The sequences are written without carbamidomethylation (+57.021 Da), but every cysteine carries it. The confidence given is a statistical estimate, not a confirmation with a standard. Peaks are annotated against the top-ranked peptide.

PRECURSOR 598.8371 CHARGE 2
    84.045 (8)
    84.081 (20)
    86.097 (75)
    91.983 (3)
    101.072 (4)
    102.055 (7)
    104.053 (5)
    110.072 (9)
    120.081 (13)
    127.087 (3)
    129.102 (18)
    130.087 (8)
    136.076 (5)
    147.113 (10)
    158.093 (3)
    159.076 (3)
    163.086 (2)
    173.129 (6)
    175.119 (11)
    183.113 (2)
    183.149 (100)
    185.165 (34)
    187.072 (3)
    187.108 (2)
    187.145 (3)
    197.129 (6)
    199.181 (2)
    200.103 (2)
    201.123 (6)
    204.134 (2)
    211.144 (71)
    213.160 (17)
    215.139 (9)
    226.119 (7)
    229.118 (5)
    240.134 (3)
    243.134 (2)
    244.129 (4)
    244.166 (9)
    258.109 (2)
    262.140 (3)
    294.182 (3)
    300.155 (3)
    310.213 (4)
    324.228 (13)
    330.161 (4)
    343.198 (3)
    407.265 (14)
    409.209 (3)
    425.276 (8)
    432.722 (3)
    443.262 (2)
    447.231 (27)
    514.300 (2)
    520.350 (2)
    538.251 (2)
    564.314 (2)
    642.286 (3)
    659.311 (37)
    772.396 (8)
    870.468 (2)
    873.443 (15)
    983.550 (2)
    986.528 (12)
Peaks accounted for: 175.119 = y1 +R, 447.231 = y4 +GSQ, 659.311 = y6 +PD, 330.161 = y6++, 772.396 = y7 +L, 873.443 = y8 +T, 986.528 = y9 +I, 211.144 = b2 +PI, 324.228 = b3 +I, 425.276 = b4 +T, 158.093 = y1-NH3, 642.286 = y6-NH3, 407.265 = b4-H2O, 520.350 = b5-H2O, 183.149 = a2, 187.145 = int. IT-CO, 197.129 = int. IT-H2O, 215.139 = int. IT, 84.045 = imm Q-NH3, 86.097 = imm L/I, 101.072 = imm Q
Possible sequences:
* PIITLPDGSQR (prob. 99%)
PTMs: none | Precursor mass error: +3.0 ppm | Matched intensity: 63% | Cleavages seen: 6 of 10 | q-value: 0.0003 | Organism: Vibrio anguillarum | Order not fixed by the main ion series: P1-I2, P6-D7, G8-Q10

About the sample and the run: Sample origin: Vibrio anguillarum. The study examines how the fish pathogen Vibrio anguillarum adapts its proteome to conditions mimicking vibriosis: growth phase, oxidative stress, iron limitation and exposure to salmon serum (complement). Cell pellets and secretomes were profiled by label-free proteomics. Enzymatic digestion was performed using trypsin. Measured on Q Exactive (HCD).